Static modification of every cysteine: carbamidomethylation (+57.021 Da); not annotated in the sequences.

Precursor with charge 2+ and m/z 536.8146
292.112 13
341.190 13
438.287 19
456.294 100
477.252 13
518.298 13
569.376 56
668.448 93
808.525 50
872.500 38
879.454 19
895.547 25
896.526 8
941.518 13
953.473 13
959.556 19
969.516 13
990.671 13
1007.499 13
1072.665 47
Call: LSGM(+15.99)VLPALR [90%]
Mods: oxidation on M4; Monoisotopic mass: 1071.6111 Da; Mass error: +3.3 ppm; Bonds covered: 4 of 9; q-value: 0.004; Measured neutral mass: 1071.615 Da
Peak assignments:
- 456.294: y4
- 569.376: y5
- 668.448: y6
- 872.500: y8
- 941.518: y9-H2O

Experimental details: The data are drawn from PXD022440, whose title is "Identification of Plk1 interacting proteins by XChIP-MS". Sample: Xenopus laevis. Conditions of this sample: material: chromatin immunoprecipitate from sperm nuclei replicated in egg extract; extract: formaldehyde cross-linked chromatin immunoprecipitation, in-gel tryptic digest. Proteolysis: trypsin. Instrument of acquisition: TripleTOF 4600.